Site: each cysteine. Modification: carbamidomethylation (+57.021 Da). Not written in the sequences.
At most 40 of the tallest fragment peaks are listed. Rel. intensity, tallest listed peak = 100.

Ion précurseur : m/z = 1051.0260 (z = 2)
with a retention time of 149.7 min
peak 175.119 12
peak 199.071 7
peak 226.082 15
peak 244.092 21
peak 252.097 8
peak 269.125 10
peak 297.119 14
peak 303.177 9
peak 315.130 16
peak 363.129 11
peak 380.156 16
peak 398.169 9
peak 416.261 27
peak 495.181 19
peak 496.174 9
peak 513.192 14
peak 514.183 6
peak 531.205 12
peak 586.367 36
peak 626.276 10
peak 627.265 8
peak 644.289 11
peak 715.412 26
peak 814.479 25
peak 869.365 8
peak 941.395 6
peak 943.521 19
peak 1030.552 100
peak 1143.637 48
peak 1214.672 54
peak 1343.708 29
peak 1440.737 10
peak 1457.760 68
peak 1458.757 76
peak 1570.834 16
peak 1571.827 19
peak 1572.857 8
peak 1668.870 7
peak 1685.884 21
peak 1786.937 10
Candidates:
  ENATDINEAISEVEGILQR (confidence 99%)
Mods: none | Chemical formula: C87H145N25O35 | Theoretical neutral mass: 2100.0335 Da | Precursor error: +1.9 ppm | Share of listed intensity explained: 87% | Cleavages seen: 16 of 18 | Source protein: MYOF (MEDL_10205, A0A8S3QE80) | Organism: Mytilus edulis | Stretches of unproven order: E1-N2, G15-I16
Matched peaks: {"1030.552": "y9", "1458.757": "y13 isotope", "1457.760": "y13", "1214.672": "y11", "1143.637": "y10", "586.367": "y5", "1343.708": "y12", "416.261": "y3", "715.412": "y6", "814.479": "y7", "1685.884": "y15", "244.092": "b2", "1571.827": "y14 isotope", "943.521": "y8", "1570.834": "y14", "315.130": "b3", "226.082": "b2-H2O", "297.119": "b3-H2O", "513.192": "b5-H2O", "175.119": "y1", "531.205": "b5", "644.289": "b6", "626.276": "b6-H2O", "1440.737": "y13-NH3", "303.177": "y2", "398.169": "b4-H2O", "627.265": "b6-NH3", "869.365": "b8-H2O", "514.183": "b5-NH3"}

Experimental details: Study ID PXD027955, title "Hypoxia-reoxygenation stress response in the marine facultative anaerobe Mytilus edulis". Organism: Mytilus edulis. Sample conditions: material: digestive gland mitochondria; extract: phosphoprotein enrichment; treatment: hypoxia-reoxygenation (10 min anoxia, 15 min reoxygenation). enzyme=trypsin. Instrument | Q Exactive.